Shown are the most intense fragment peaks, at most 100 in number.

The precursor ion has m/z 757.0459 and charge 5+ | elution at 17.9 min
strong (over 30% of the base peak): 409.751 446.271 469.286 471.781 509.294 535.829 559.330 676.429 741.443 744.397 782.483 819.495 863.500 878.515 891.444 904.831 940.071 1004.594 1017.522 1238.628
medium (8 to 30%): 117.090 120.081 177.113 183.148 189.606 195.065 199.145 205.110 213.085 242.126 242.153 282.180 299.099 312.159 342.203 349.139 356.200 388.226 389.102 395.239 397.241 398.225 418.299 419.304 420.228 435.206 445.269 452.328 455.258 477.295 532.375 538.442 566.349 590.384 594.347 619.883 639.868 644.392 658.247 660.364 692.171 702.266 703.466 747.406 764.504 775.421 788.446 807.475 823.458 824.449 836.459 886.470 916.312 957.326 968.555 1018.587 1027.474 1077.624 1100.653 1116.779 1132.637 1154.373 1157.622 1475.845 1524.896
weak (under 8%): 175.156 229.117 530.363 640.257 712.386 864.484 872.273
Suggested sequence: [TMTpro]-TALLDAAGVASLLTTAEVVVTEIPK[TMTpro]EEK[TMTpro] (prob. 90%)
Monoisotopic mass: 3780.1958 Da
Precursor error: -0.7 ppm
Backbone bonds with an ion: 7 of 27
Protein: 60 kDa heat shock protein, mitochondrial (HSPD1, P10809)
Species: Homo sapiens
Order not fixed by the main ion series: T1-A2, D5-A16, V18-E22, P24-K28
Fragment annotation:
b2: 477.295
b3: 590.384
y5^2: 619.883
y6^2: 676.429
b4: 703.466
y11^2: 940.071
y12^2: 1004.594
y15-NH3^2: 1132.637

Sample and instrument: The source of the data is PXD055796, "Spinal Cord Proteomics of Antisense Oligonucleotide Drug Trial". Derived from Homo sapiens. Recorded for this sample: run type: fraction series; material: spinal cord tissue; extract: high-pH reversed-phase peptide fraction; fraction: 24. Digestion was done with trypsin. The instrument was Orbitrap Astral, and the fragmentation method was HCD.